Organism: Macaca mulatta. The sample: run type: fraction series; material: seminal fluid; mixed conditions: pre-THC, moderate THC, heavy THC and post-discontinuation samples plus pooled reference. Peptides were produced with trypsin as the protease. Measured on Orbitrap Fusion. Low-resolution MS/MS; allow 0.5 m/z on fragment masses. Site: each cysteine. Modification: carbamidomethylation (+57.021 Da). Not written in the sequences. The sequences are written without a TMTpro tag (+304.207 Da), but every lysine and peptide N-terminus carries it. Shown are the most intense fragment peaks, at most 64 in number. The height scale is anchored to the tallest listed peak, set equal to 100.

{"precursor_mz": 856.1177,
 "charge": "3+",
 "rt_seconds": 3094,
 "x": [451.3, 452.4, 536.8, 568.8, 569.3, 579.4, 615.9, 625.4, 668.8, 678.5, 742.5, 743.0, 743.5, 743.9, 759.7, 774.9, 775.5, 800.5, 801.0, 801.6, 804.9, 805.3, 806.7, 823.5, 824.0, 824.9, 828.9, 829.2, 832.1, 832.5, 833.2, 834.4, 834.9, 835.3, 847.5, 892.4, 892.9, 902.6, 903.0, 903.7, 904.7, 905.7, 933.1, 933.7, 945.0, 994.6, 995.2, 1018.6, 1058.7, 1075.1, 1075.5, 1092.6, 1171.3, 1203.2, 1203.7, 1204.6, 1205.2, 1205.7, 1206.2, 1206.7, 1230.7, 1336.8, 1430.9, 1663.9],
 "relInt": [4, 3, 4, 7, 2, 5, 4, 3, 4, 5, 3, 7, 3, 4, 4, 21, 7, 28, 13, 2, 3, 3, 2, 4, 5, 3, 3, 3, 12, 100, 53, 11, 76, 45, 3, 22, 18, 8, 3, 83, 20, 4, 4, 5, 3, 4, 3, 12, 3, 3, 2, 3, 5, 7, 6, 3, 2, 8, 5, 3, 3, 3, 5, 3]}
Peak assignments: 451.3 [y1 +K] | 579.4 [y2 +Q] | 678.5 [y3 +V] | 806.7 [y4 +Q] | 903.7 [y5 +P] | 1018.6 [y6 +D] | 1230.7 [y8 +PD] | 615.9 [y8^2] | 1430.9 [y10 +LS] | 568.8 [b7^2] | 625.4 [b8^2 +L] | 1336.8 [b9 +S] | 668.8 [b9^2] | 774.9 [b11^2 +PD] | 1663.9 [b12 +D] | 832.5 [b12^2] | 945.0 [b14^2 +PQ] | 994.6 [b15^2 +V] | 904.7 [y5 M+1]
Best candidate: M(+15.99)VGERQDLSPDDPQVQK (very strong)
Modifications: oxidation on M1; Monoisotopic mass: 2565.3354 Da; Mass error: -1.6 ppm; Bond coverage: 9 of 16; Order not shown by the fragments: M1-D7, P10-D11